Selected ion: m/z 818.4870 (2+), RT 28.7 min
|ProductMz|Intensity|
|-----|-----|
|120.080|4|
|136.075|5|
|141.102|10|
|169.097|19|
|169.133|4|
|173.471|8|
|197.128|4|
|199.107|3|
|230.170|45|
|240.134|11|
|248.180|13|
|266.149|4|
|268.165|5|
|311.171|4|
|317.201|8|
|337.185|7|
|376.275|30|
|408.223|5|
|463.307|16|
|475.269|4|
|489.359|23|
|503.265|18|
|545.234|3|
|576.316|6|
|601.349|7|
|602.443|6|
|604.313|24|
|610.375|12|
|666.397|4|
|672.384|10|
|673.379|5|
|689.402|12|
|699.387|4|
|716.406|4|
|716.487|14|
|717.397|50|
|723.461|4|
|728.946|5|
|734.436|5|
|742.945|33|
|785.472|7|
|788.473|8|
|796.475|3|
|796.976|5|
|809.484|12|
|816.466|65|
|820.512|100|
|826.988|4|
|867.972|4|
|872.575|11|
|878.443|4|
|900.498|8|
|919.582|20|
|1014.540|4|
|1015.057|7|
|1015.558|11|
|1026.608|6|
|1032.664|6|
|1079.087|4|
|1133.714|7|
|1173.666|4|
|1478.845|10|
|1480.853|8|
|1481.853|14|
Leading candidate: [+229.1629]-SGETIVPLFSK[+229.1629] (confident)
Modified residues: a TMT 6/10/11-plex tag on the N-terminus and a TMT 6/10/11-plex tag on K11; Formula: C70[13C]8H128N14[15N]2O21; Precursor mass error: -3.3 ppm; Intensity explained: 60%; Protein match: Malate dehydrogenase (CTHT_0070260, G0SHJ7); Precursor neutral mass: 1634.959 Da; Order taken from the database: G2-E3
Identified fragments:
* 120.080 = imm F
* 169.133 = internal-VP-CO
* 197.128 = internal-VP
* 230.170 = cleaved tag
* 317.201 = b1
* 376.275 = y1
* 463.307 = y2
* 475.269 = a3
* 503.265 = b3
* 576.316 = a4
* 604.313 = b4
* 610.375 = y3
* 689.402 = a5
* 699.387 = b5-H2O
* 717.397 = b5
* 723.461 = y4
* 788.473 = a6
* 809.484 = prec-H2O^2
* 816.466 = b6
* 820.512 = y5
* 919.582 = y6
* 1026.608 = b8
* 1032.664 = y7
* 1133.714 = y8
* 1173.666 = b9

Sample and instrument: In terms of species, the sample is from Thermochaetoides thermophila. Sample conditions: strain: CGMCC 3.17990; material: mycelium; medium: CCM medium; time: 3 days growth; temperature: 30, 50 and 55 °C mixed in one TMT set; fraction: 16. Proteins were proteolysed with trypsin. These are HCD spectra acquired on Q Exactive Plus.